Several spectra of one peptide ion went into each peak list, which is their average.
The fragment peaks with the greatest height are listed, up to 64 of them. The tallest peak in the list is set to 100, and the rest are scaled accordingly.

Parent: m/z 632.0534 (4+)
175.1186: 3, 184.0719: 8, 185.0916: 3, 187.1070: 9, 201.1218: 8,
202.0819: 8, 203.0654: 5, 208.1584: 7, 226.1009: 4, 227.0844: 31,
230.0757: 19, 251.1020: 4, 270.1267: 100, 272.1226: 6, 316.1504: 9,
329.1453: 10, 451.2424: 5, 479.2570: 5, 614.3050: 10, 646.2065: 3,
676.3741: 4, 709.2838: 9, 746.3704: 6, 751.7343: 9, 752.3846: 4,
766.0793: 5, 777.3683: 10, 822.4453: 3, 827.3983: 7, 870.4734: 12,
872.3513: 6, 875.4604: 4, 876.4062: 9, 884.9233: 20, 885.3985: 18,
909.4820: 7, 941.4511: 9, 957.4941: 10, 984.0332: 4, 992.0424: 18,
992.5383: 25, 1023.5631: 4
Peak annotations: y2 (208.16) | y4 (451.24) | y5 (614.31) | y6 (777.37) | y7 (909.48) | y13++ (827.40) | y15++ (941.45) | b2 (230.08) | b3 (329.15) | y14-NH3++ (876.41) | a2 (202.08) | int(SDL) (316.15)
Putative peptide: NDVSDLIDYDDHTLK(+4)YYNEGK(+4) - very strong, 99%
PTMs: a SILAC label on K15 and a SILAC label on K21
Matched intensity: 24%
Bonds covered: 9 of 20
From protein: Vitamin B12 transporter BtuB (btuB, P06129)
Protein positions: 458-478
Species: Escherichia coli

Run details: Origin (species): Escherichia coli. The fragmentation method was HCD.